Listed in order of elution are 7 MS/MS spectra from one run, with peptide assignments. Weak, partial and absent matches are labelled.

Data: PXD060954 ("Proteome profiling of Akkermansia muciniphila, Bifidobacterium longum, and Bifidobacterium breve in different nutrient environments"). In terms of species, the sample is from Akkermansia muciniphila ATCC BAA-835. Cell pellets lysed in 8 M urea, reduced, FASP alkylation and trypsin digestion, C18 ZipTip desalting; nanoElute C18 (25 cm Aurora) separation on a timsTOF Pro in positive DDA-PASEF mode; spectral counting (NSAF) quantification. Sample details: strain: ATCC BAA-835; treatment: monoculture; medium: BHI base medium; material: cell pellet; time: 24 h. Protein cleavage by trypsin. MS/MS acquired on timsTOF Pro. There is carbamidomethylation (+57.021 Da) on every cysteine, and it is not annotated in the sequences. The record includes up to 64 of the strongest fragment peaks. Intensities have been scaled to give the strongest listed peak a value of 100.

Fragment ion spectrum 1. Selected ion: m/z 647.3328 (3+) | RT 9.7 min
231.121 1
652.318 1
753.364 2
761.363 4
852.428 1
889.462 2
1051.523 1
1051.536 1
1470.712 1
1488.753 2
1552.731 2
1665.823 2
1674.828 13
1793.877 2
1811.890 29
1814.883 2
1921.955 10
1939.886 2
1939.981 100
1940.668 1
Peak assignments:
* 761.363 = y6
* 889.462 = y7
* 1488.753 = y13
* 1674.828 = y14
* 1811.890 = y15
* 652.318 = b5
* 753.364 = b6
* 852.428 = b7
* 1051.536 = b9
* 1552.731 = b13
* 1665.823 = b14
* 1793.877 = b15
* 1939.981 = precursor
Best match: KHWEATVAQKEEDLQK
Assignment confidence: very strong, 99%

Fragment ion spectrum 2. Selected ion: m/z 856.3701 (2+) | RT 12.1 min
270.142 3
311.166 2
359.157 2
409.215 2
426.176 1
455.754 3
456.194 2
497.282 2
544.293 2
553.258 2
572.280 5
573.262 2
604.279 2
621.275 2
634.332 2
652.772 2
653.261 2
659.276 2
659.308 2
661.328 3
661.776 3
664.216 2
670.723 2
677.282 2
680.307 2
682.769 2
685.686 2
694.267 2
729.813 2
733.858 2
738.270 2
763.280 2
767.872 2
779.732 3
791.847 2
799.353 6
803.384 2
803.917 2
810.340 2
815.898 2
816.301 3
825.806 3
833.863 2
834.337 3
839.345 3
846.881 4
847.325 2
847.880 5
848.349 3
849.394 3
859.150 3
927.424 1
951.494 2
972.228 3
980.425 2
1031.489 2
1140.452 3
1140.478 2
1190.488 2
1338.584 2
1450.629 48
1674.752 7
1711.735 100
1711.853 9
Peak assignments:
* 980.425 = y8
* 1140.452 = y9
* 677.282 = y11++
* 799.353 = y13++
* 572.280 = b5
* 1450.629 = b12
* 359.157 = y3-H2O
* 456.194 = b4-NH3
* 659.276 = b11-H2O++
* 1711.735 = precursor
Best match: NFPNVCTTHTYDDK
Assignment confidence: strong, 90%

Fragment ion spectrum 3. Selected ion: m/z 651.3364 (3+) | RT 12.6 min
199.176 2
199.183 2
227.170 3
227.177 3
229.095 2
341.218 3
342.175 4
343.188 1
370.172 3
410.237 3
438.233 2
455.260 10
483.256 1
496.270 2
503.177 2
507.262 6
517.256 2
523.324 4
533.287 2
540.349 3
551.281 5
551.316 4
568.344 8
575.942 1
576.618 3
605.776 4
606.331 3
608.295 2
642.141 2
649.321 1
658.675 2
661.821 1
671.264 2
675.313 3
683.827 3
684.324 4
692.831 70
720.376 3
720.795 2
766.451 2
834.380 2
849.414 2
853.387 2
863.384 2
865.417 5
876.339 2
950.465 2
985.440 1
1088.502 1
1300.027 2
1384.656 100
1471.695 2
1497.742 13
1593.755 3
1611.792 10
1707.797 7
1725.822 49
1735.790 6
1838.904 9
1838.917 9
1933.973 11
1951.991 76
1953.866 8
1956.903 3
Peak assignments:
* 551.281 = y5
* 1088.502 = y10
* 1384.656 = y13
* 692.831 = y13++
* 1497.742 = y14
* 1611.792 = y15
* 1725.822 = y16
* 1838.917 = y17
* 227.177 = b2
* 341.218 = b3
* 455.260 = b4
* 568.344 = b5
* 683.827 = y13-H2O++
* 684.324 = y13-NH3++
* 438.233 = b4-NH3
* 551.316 = b5-NH3
* 540.349 = a5
* 1951.991 = precursor
* 229.095 = int. NN
* 342.175 = int. LNN
* 410.237 = int. IPQA
Best match: LLNNIPQAHTNNAPYSGK
Assignment confidence: strong, 90%

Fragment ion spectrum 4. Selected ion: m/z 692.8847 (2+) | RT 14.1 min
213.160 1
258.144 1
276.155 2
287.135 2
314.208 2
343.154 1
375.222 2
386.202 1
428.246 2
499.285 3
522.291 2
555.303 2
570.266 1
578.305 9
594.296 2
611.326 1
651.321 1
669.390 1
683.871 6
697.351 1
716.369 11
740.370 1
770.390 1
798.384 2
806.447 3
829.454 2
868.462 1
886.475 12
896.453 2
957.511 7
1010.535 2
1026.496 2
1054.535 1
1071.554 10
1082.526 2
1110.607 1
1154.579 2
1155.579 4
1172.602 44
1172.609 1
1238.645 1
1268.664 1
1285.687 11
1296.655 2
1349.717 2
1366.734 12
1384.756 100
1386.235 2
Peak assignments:
* 276.155 = y2
* 375.222 = y3
* 522.291 = y4
* 716.369 = y6
* 829.454 = y7
* 886.475 = y8
* 957.511 = y9
* 1071.554 = y10
* 1172.609 = y11
* 1285.687 = y12
* 213.160 = b2
* 314.208 = b3
* 428.246 = b4
* 499.285 = b5
* 669.390 = b7
* 806.447 = b8
* 1010.535 = b10
* 555.303 = b11++
* 1238.645 = b12
* 258.144 = y2-H2O
* 868.462 = y8-H2O
* 1054.535 = y10-NH3
* 1154.579 = y11-H2O
* 1155.579 = y11-NH3
* 1268.664 = y12-NH3
* 683.871 = precursor-H2O++
* 1384.756 = precursor
* 287.135 = int. TNA
Best match: VITNAGLHGFVEK
Assignment confidence: very strong, 99%

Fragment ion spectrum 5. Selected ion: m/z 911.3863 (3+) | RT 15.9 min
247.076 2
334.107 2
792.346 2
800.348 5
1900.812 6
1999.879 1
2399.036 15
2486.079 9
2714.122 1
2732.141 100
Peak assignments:
* 792.346 = y14++
* 1900.812 = y16
* 1999.879 = y17
* 2399.036 = y21
* 2486.079 = y22
* 247.076 = b2
* 334.107 = b3
* 2732.141 = precursor
Best match: DMSPSSQVWMSHSDTVDHLAEGCR
Assignment confidence: weak, 60%
Next best: anything else (weak, 40%)

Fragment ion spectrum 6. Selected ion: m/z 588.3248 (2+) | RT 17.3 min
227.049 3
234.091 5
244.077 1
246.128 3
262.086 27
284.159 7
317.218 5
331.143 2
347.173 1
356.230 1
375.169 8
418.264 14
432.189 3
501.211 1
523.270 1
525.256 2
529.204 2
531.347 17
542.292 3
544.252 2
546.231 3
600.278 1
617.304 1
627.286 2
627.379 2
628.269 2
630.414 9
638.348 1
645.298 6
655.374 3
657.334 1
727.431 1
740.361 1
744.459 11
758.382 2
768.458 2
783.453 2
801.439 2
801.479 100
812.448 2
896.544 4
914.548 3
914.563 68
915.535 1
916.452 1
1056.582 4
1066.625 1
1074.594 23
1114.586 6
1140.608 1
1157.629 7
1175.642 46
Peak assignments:
* 317.218 = y3
* 418.264 = y4
* 531.347 = y5
* 630.414 = y6
* 744.459 = y7
* 801.479 = y8
* 914.563 = y9
* 1074.594 = y10
* 262.086 = b2
* 375.169 = b3
* 432.189 = b4
* 546.231 = b5
* 645.298 = b6
* 758.382 = b7
* 916.452 = b9
* 727.431 = y7-NH3
* 1056.582 = y10-H2O
* 529.204 = b5-NH3
* 627.286 = b6-H2O
* 628.269 = b6-NH3
* 234.091 = a2
* 347.173 = a3
* 617.304 = a6
* 1175.642 = precursor
* 331.143 = int. CIG
Best match: TCIGNVITGIK
Assignment confidence: very strong, 99%

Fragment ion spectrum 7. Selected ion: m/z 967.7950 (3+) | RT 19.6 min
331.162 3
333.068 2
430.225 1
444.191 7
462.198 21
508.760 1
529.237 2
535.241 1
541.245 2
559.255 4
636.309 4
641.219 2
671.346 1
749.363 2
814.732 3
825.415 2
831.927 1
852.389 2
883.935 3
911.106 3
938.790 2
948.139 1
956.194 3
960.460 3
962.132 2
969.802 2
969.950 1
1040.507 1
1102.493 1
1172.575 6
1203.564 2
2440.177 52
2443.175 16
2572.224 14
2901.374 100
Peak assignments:
* 2440.177 = y22
* 938.790 = y26+++
* 331.162 = b4
* 462.198 = b5
* 559.255 = b6
* 444.191 = b5-H2O
* 541.245 = b6-H2O
* 962.132 = precursor-NH3+++
* 2901.374 = precursor
Best match: SSGVMPPPADLYCAGKPPVNWYGNAPR
Assignment confidence: weak, 60%
Next best: anything else (weak, 40%)